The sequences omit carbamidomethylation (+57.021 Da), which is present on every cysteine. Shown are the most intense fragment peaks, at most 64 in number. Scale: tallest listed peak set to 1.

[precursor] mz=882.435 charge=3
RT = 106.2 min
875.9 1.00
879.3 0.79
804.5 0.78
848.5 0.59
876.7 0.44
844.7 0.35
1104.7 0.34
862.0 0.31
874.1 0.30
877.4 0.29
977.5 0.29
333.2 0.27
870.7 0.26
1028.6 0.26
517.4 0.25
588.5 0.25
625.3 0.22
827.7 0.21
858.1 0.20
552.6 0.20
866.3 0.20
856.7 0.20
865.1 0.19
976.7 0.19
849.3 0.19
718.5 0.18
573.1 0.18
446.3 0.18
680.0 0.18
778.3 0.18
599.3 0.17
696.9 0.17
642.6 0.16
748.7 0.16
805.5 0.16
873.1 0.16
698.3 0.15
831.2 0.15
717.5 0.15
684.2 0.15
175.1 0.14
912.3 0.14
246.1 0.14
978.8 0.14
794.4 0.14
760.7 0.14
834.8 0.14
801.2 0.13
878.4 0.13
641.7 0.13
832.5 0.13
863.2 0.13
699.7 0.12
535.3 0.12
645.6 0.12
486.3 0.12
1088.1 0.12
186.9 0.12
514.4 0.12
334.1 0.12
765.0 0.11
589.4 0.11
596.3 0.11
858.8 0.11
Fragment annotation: 175.1 [y1]; 246.1 [y2]; 333.2 [y3]; 446.3 [y4]; 514.4 [b5]; 517.4 [y5]; 588.5 [y6]; 589.4 [y6 13C]; 642.6 [b6]; 717.5 [y7]; 804.5 [y8]; 805.5 [y8 13C]; 844.7 [b8 or y18++]; 875.9 [y9]; 976.7 [y10]; 1028.6 [b10]; 1104.7 [y12]
Candidate peptides:
1) GPDIMQAMLAGELDVGATASEAAISAR, near certain
Mods: none
Elemental formula: C110H185N31O40S2
Calculated monoisotopic mass: 2644.2837 Da
Intensity explained: 34%
Observed mass: 2644.283 Da

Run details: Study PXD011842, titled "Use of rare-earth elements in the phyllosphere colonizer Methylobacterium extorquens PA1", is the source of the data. Taxon: Methylorubrum extorquens PA1. Experimental condition: strain: PA1; material: bacterial cells; setting: in planta (Arabidopsis thaliana phyllosphere). The sample was digested using trypsin. The peptide ions were fragmented by HCD; the mass spectrometer was Orbitrap Fusion. Fragment m/z values are accurate only to about 0.5.